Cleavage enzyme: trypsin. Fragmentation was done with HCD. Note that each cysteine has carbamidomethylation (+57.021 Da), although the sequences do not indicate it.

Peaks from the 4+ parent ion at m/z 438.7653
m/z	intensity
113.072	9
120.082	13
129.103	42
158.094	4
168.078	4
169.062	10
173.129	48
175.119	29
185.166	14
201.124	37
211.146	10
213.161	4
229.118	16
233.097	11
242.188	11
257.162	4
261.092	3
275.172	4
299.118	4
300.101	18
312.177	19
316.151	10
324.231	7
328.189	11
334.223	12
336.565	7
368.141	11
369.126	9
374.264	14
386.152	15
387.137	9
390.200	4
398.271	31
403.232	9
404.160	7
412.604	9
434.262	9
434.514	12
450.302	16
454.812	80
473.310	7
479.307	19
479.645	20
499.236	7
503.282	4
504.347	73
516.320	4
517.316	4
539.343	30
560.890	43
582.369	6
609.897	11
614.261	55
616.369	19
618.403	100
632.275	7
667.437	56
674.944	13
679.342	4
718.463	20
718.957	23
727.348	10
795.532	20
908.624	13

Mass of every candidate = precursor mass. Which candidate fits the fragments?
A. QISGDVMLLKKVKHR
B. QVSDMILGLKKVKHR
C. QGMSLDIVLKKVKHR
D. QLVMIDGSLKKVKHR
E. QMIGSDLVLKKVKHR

C fits best.

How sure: 99%
What each peak is:
158.094 a2
168.078 b2-H2O
169.062 b2-NH3
173.129 internal-SL-CO
175.119 y1
185.166 internal-IV-CO
201.124 internal-SL
213.161 internal-IV
229.118 internal-LD
242.188 internal-LK
299.118 b3-H2O
300.101 b3-NH3
312.177 y2
316.151 internal-SLD
328.189 internal-DIV
334.223 y5++
336.565 y8+++
374.264 y9+++
386.152 b4-H2O
387.137 b4-NH3
398.271 y6++
404.160 b4
412.604 y10+++
434.262 precursor-H2O++++
434.514 precursor-H2O++++ 13C
450.302 y11+++
454.812 y7++
479.307 y12+++
479.645 y12+++ 13C
499.236 b5-H2O
504.347 y8++
539.343 y4
560.890 y9++
614.261 b6-H2O
618.403 y10++
632.275 b6
667.437 y5
674.944 y11++
718.463 y12++
727.348 b7-H2O
795.532 y6
908.624 y7